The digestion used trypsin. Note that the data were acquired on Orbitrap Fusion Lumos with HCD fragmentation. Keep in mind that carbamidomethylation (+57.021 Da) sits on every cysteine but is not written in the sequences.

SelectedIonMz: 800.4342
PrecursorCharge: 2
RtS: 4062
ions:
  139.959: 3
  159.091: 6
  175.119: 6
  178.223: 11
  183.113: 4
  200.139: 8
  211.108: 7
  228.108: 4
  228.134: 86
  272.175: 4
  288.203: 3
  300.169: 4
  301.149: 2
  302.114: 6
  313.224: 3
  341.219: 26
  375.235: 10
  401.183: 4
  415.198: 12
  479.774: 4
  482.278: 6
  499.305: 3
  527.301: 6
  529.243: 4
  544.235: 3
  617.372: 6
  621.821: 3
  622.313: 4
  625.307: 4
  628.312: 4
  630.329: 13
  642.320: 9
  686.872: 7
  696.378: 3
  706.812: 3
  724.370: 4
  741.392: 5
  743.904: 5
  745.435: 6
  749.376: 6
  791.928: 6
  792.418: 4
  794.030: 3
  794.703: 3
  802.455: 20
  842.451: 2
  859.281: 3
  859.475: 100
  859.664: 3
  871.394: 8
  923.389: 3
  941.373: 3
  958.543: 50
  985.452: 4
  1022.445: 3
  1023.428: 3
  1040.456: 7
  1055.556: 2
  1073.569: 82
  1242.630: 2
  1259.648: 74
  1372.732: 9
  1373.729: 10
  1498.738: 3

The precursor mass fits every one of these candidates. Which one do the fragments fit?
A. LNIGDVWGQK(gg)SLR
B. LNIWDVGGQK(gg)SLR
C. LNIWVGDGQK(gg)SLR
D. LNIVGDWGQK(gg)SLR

Option B.

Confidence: very strong, 99%
Matched peaks: 175.12 -> y1, 288.20 -> y2, 375.24 -> y3, 617.37 -> y4, 745.44 -> y5, 802.46 -> y6, 859.48 -> y7, 958.54 -> y8, 479.77 -> y8^2, 1073.57 -> y9, 1259.65 -> y10, 630.33 -> y10^2, 1372.73 -> y11, 686.87 -> y11^2, 228.13 -> b2, 341.22 -> b3, 527.30 -> b4, 642.32 -> b5, 741.39 -> b6, 842.45 -> y7-NH3, 1055.56 -> y9-H2O, 1242.63 -> y10-NH3, 621.82 -> y10-NH3^2, 211.11 -> b2-NH3, 724.37 -> b6-NH3, 200.14 -> a2, 313.22 -> a3, 499.31 -> a4, 791.93 -> prec-NH3^2, 272.18 -> IW-CO internal, 300.17 -> IW internal, 302.11 -> WD internal, 401.18 -> WDV internal, 415.20 -> IWD internal, 529.24 -> NIWD internal, 159.09 -> immonium W, 1373.73 -> y11 isotope